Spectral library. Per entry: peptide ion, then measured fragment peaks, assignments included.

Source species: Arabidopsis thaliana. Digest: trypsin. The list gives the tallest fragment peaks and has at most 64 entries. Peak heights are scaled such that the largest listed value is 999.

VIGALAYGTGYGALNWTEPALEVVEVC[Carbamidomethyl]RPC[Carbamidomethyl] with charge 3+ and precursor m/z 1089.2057
```text
159.091|252 = Imm-W
169.096|207 = internal PA
175.118|118
178.370|71
179.048|111 = y1
185.164|115 = a2
228.134|70 = internal LN
229.117|73 = internal EV
242.150|124 = internal IGA
243.133|70 = internal LE
270.181|98 = b3
276.100|452 = y2
282.181|181 = internal PAL
313.186|125 = internal GALA
341.218|129 = b4
355.233|92 = internal IGAL
365.217|62
383.229|60
411.223|381 = internal EPAL
412.255|121
416.205|61 = internal VC[Carbamidomethyl]R
432.201|221 = y3
454.301|54 = b5
510.292|185 = internal PALEV
525.337|107 = b6
575.315|118
592.232|401 = y4
609.365|56
644.319|72
688.408|88 = b7
691.301|403 = y5
714.857|77 = y12(2+)
715.354|133 = y12(2+) iso1
738.400|71
804.408|69
820.343|656 = y6
836.368|57
854.412|57
872.420|74
885.470|58 = b10-H2O
919.411|650 = y7
995.534|59
1018.477|410 = y8
1020.497|60
1066.555|68 = b11
1083.492|55
1091.517|58 = y19-H2O(2+)
1123.572|64 = b12
1126.610|55
1147.517|437 = y9
1153.586|120
1171.625|60
1176.599|67 = b13-H2O
1194.602|115 = b13
1260.595|228 = y10
1289.651|76
1307.692|75 = b14
1331.637|85 = y11
1332.639|87 = y11 iso1
1421.727|106 = b15
1428.691|999 = y12
1557.728|165 = y13
1658.773|167 = y14
1845.865|65
```
ID confidence: 99%

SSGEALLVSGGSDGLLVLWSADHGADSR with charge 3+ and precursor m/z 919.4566
```text
158.092|188 = y1-NH3
159.091|390 = Imm-W
167.092|549
169.133|241
175.118|785 = y1
183.148|260
185.164|185
187.071|176 = internal GE
187.089|435
197.128|221
200.139|268
201.123|373
211.143|197
215.139|171
226.119|198
227.102|180
228.133|224
258.108|178 = internal GEA
262.151|889 = y2
268.165|172
272.168|172
276.134|358
288.202|206
414.162|266 = b5-H2O
432.171|254 = b5
500.238|189
505.235|243 = y5
527.247|306 = b6-H2O
545.257|418 = b6
546.253|179
556.237|180
574.247|188
642.295|746 = y6
658.338|368 = b7
669.324|210
687.331|239
746.370|195
750.391|171
768.384|203
786.390|305
819.429|178
828.370|214
856.425|189 = y16(2+)
883.438|172 = b10-H2O
901.430|287
910.447|210
915.394|835 = y9
954.489|218
955.484|220
956.961|235 = y19(2+)
965.471|233
983.485|212
1000.474|560 = y20(2+)
1036.511|185
1050.007|500 = y21(2+)
1101.473|936 = y10
1106.547|391 = y22(2+)
1169.574|174
1174.582|273
1214.555|999 = y11
1313.618|690 = y12
1426.696|400 = y13
1490.716|263
1491.740|178
```
ID confidence: 99%